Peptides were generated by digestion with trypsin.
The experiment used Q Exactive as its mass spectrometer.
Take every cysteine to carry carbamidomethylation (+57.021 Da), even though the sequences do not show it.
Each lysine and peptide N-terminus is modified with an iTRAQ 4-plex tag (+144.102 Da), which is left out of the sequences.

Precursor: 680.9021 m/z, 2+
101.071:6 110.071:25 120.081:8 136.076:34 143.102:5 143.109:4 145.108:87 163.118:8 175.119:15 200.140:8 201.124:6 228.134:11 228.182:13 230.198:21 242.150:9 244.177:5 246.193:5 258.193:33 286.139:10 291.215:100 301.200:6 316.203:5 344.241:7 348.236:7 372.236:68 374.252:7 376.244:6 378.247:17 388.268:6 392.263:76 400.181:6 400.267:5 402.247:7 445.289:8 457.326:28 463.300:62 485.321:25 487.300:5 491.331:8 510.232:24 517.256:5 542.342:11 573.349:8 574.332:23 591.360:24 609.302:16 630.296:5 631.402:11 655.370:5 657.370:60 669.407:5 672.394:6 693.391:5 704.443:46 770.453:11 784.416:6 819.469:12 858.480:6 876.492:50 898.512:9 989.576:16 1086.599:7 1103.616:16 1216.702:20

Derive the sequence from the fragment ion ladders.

The precursor ion (m/z 680.9021, charge 2+) has a neutral mass of 1359.790 Da.

y ions: C-terminus first, starting mass water plus a proton (19.018):
y1 291.215: +272.197 = K(+144.10)
y2 392.263: +101.048 = T
y3 463.300: +71.037 = A
y4 591.360: +128.060 = Q
y5 704.443: +113.083 = L/I
y6 819.469: +115.026 = D
y7 876.492: +57.023 = G
y8 989.576: +113.084 = L/I
y9 1103.616: +114.040 = N
Step from the final y ion to the whole peptide (MH+): 257.18 = L/I with the terminal +144.10

The b ions, taken from the N-terminus, build up from a proton (1.007):
b1 258.193: +257.186 = L/I with the terminal +144.10
b2 372.236: +114.043 = N
b3 485.321: +113.085 = L/I
b4 542.342: +57.021 = G
b5 657.370: +115.028 = D
b6 770.453: +113.083 = L/I
b7 898.512: +128.059 = Q
(MH+ - H2O) less the final b ion: 444.27 = an unread stretch

The match is the peptide LNIGDLQATK. Its calculated mass is 1359.797 Da. The steps do not tell L from I, so the letters chosen there are not shown by the ladders.

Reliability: almost certain, 99%
Ion assignments: 291.22 is y1 | 392.26 is y2 | 463.30 is y3 | 591.36 is y4 | 704.44 is y5 | 819.47 is y6 | 876.49 is y7 | 989.58 is y8 | 1103.62 is y9 | 258.19 is b1 | 372.24 is b2 | 485.32 is b3 | 542.34 is b4 | 657.37 is b5 | 770.45 is b6 | 898.51 is b7 | 374.25 is y2-H2O | 445.29 is y3-H2O | 573.35 is y4-H2O | 574.33 is y4-NH3 | 858.48 is y7-H2O | 1086.60 is y9-NH3 | 230.20 is a1 | 344.24 is a2 | 457.33 is a3 | 672.39 is p-NH3++ | 200.14 is int. NI-CO | 228.13 is int. NI | 242.15 is int. LQ | 286.14 is int. IGD | 400.18 is int. NIGD | 101.07 is imm Q | 145.11 is intact tag